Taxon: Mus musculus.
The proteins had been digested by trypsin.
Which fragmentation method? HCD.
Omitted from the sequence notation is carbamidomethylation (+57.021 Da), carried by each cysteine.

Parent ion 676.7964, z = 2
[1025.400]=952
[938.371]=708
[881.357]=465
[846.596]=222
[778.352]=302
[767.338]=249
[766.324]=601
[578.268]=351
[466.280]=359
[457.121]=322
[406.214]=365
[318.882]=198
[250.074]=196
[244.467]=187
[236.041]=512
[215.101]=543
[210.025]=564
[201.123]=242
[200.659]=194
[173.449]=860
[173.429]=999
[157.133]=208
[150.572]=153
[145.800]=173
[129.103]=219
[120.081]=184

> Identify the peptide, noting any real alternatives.
VDISGN[Deamidated]GMGDMGAK, 98%

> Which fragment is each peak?
129.103: y1-H2O, 201.123: y2-NH3, 215.101: b2, 406.214: y4, 578.268: y6, 766.324: y8, 881.357: y9, 938.371: y10, 1025.400: y11

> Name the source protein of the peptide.
F-actin-uncapping protein LRRC16A (Carmil1, Q6EDY6), residues 580 to 593.